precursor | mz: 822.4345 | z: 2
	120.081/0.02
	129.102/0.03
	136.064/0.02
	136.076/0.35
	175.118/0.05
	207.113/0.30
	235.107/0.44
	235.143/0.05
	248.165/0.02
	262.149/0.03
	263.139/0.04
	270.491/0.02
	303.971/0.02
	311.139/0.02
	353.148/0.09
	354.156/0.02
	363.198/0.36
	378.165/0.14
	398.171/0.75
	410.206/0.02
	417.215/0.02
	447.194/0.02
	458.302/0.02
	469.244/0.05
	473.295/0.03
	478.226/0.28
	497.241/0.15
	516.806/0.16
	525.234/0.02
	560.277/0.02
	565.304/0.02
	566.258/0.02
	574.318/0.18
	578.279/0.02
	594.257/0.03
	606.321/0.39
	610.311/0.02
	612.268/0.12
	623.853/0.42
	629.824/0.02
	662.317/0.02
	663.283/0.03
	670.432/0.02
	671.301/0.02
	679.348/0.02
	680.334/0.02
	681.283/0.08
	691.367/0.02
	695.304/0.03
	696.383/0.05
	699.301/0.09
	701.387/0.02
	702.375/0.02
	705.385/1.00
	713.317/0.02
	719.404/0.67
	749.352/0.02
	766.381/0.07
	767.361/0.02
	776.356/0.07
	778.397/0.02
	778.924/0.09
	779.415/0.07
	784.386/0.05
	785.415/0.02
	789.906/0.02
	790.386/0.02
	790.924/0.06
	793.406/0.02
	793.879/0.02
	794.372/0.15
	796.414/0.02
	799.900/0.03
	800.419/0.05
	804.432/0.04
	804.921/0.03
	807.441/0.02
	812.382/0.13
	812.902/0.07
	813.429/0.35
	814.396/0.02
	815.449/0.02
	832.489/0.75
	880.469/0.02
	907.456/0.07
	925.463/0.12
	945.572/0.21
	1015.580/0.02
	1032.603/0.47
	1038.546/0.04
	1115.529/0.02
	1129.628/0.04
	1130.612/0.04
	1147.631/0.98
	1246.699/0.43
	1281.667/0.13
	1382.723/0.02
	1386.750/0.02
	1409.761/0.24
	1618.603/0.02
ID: SFYVDSLIIKDTSR (almost certain)
Mods: none; Formula: C74H118N18O24; Theoretical neutral mass: 1642.8566 Da; Bond coverage: 13 of 13; Observed mass: 1642.854 Da
Peak assignments: 175.118 = y1 +R; 262.149 = y2 +S; 363.198 = y3 +T; 478.226 = y4 +D; 606.321 = y5 +K; 719.404 = y6 +I; 832.489 = y7 +I; 945.572 = y8 +L; 1032.603 = y9 +S; 516.806 = y9++; 1147.631 = y10 +D; 574.318 = y10++; 1246.699 = y11 +V; 623.853 = y11++; 1409.761 = y12 +Y; 705.385 = y12++; 778.924 = y13++ +F; 235.107 = b2 +SF; 398.171 = b3 +Y; 497.241 = b4 +V; 612.268 = b5 +D; 699.301 = b6 +S; 812.382 = b7 +L; 925.463 = b8 +I; 1038.546 = b9 +I; 1281.667 = b11 +KD; 1382.723 = b12 +T; 701.387 = y6-H2O; 702.375 = y6-NH3; 1015.580 = y9-NH3; 1129.628 = y10-H2O; 1130.612 = y10-NH3; 696.383 = y12-H2O++; 594.257 = b5-H2O; 681.283 = b6-H2O; 794.372 = b7-H2O; 907.456 = b8-H2O; 207.113 = a2; 469.244 = a4; 671.301 = a6; 784.386 = a7; 813.429 = parent-H2O++; 235.143 = internal YV-CO; 263.139 = internal YV; 311.139 = internal FY; 378.165 = internal YVD; 410.206 = internal FYV; 525.234 = internal FYVD; 120.081 = imm. F; 136.076 = imm. Y

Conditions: The sample: run type: standard. Precursor fragmentation: HCD. The peptides are synthetic standards.